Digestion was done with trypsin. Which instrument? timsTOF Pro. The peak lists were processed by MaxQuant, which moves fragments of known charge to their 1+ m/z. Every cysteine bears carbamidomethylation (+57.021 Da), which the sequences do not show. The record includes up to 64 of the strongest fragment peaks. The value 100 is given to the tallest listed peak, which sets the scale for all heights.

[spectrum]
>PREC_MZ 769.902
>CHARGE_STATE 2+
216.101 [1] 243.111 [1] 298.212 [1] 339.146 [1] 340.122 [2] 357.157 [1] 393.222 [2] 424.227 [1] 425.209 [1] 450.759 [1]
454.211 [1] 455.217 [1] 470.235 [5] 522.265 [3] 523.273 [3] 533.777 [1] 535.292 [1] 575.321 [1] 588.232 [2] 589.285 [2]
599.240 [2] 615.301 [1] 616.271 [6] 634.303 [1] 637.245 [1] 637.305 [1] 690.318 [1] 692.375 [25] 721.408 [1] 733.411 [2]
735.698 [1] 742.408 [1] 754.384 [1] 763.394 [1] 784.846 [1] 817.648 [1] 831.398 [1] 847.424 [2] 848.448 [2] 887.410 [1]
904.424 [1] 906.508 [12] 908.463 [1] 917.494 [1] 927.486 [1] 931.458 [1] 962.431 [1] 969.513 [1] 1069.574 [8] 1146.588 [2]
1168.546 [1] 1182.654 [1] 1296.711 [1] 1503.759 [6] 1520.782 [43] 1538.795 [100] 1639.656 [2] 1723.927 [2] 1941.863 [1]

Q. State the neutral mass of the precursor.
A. Mass (neutral) 1537.789 Da, computed as (m/z − 1.00728) × 2.

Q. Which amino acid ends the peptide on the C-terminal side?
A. That is arginine (R).

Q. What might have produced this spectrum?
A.
1. QNNLYK(hib)GLEAFR | 90%

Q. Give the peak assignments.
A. 1538.795 is precursor, 692.375 is y6, 906.508 is y7, 1069.574 is y8, 616.271 is b5-NH3, 470.235 is b4, 522.265 is y4, 340.122 is b3-NH3, 393.222 is y3, 847.424 is b6, 1146.588 is b9, 1182.654 is y9, 1296.711 is y10, 615.301 is b5-H2O, 887.410 is b7-NH3, 424.227 is b6++, 339.146 is b3-H2O, 243.111 is b2, 535.292 is y8++, 357.157 is b3

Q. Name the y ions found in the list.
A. y3, y4, y6, y7, y8, y9 and y10.

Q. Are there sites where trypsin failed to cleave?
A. There are none.